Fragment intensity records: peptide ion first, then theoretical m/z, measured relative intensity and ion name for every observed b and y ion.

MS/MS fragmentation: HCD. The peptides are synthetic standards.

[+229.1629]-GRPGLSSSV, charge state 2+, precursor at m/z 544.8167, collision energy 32
118.086 180 y1
205.118 809 y2
287.192 30 b1
292.150 130 y3
299.187 100 b4 2+
355.729 150 b5 2+
379.182 80 y4
399.245 290 b6 2+
442.761 350 b7 2+
443.293 280 b2
486.277 999 b8 2+
646.341 310 y7
710.451 70 b5
797.483 40 b6
802.442 40 y8
884.515 60 b7

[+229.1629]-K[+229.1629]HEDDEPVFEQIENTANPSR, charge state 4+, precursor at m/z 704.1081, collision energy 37
175.119 80 y1
262.151 20 y2
359.204 260 y3
361.866 40 b5 3+
362.747 20 b2 2+
404.880 30 b6 3+
427.268 40 b3 2+
437.231 260 b7 3+
470.254 10 b8 3+
473.247 170 y4
484.782 150 b4 2+
542.295 569 b5 2+
544.284 190 y5
562.291 10 b10 3+
587.428 20 b1
606.817 559 b6 2+
645.331 110 y6
655.343 410 b7 2+
704.877 999 b8 2+
724.487 10 b2
759.374 230 y7
778.411 270 b9 2+
842.933 230 b10 2+
888.417 260 y8
906.962 120 b11 2+
968.557 10 b4
1001.501 70 y9
1083.583 30 b5
1129.560 20 y10
1212.626 30 b6

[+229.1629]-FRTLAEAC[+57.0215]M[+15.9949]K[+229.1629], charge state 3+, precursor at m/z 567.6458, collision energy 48
267.173 323 b2 2+
317.697 219 b3 2+
342.175 42 y3 2+
374.239 156 b4 2+
376.276 999 y1
377.239 281 b1
409.758 219 b5 2+
474.279 916 b6 2+
509.798 229 b7 2+
523.311 62 y2
533.340 83 b2
589.813 114 b8 2+
634.387 73 b3
747.471 94 b4
818.509 94 b5
947.551 270 b6
1018.588 73 b7
1324.691 62 y9

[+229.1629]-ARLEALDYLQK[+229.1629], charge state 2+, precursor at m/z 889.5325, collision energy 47
301.207 686 b1
376.276 701 y1
457.308 626 b2
499.795 462 b7 2+
504.334 283 y2
570.393 119 b3
617.418 89 y3
699.435 403 b4
770.472 134 b5
780.482 149 y4
883.556 149 b6
998.583 999 b7

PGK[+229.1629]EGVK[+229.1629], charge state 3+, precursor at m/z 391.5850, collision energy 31
155.081 110 b2
256.673 240 b3 2+
321.195 160 b4 2+
349.705 60 b5 2+
376.276 400 y1
399.240 30 b6 2+
475.344 130 y2
509.837 210 y5 2+
512.339 50 b3
532.366 300 y3
538.347 999 y6 2+
661.408 100 y4
698.403 20 b5

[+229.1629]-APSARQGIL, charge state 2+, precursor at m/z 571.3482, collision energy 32
132.102 40 y1
245.186 40 y2
301.207 999 b1
302.207 80 y3
356.719 250 b5 2+
420.748 70 b6 2+
421.248 110 y8 2+
430.266 30 y4
449.259 70 b7 2+
485.292 50 b3
505.801 350 b8 2+
556.329 130 b4
586.367 30 y5
712.430 40 b5
744.436 30 y7
841.489 989 y8

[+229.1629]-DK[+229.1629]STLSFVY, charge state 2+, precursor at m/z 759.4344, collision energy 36
182.081 40 y1
281.150 40 y2
345.197 50 b1
445.771 160 b4 2+
502.313 280 b5 2+
545.829 999 b6 2+
619.363 490 b7 2+
668.897 160 b8 2+
702.455 20 b2
789.487 20 b3
890.535 40 b4
1003.619 40 b5
1090.651 70 b6
1173.672 10 y8
1237.719 30 b7

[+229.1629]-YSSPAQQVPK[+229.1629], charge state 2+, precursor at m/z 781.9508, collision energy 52
376.276 500 y1
393.234 869 b1
473.328 999 y2
480.266 689 b2
567.298 759 b3
572.397 40 y3
664.350 30 b4
735.387 240 b5
863.446 130 b6
991.505 30 b7

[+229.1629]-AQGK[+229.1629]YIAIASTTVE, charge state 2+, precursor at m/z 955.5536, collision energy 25
247.129 36 y2
301.207 36 b1
348.177 24 y3
429.266 24 b2
449.224 36 y4
536.256 24 y5
595.869 119 b7 2+
607.293 48 y6
652.411 392 b8 2+
687.929 464 b9 2+
720.377 36 y7
731.445 274 b10 2+
781.969 428 b11 2+
791.415 36 y8
832.493 939 b12 2+
843.545 24 b4
882.027 999 b13 2+
1006.609 24 b5
1119.693 59 b6
1190.730 36 b7
1303.814 71 b8
1374.851 24 b9

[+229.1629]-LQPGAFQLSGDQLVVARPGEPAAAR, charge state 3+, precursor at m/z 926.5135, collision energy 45
175.119 619 y1
243.145 20 y5 2+
246.156 70 y2
317.193 60 y3
343.254 999 b1
388.230 20 y4
462.754 10 y9 2+
471.313 859 b2
485.283 779 y5
498.273 20 y10 2+
547.807 20 y11 2+
568.366 10 b3
614.326 100 y6
625.387 240 b4
653.883 20 y13 2+
671.347 60 y7
696.424 539 b5
717.912 230 y14 2+
768.400 619 y8
803.937 20 y16 2+
843.493 230 b6
847.453 90 y17 2+
903.995 20 y18 2+
924.501 10 y9
968.024 10 y19 2+
971.551 230 b7
995.538 20 y10
1041.558 20 y20 2+
1084.635 50 b8
1094.607 30 y11
1105.587 20 y22 2+
1154.114 40 y23 2+
1171.667 20 b9
1193.675 10 y12
1343.716 40 b11
1434.818 20 y14
1471.774 10 b12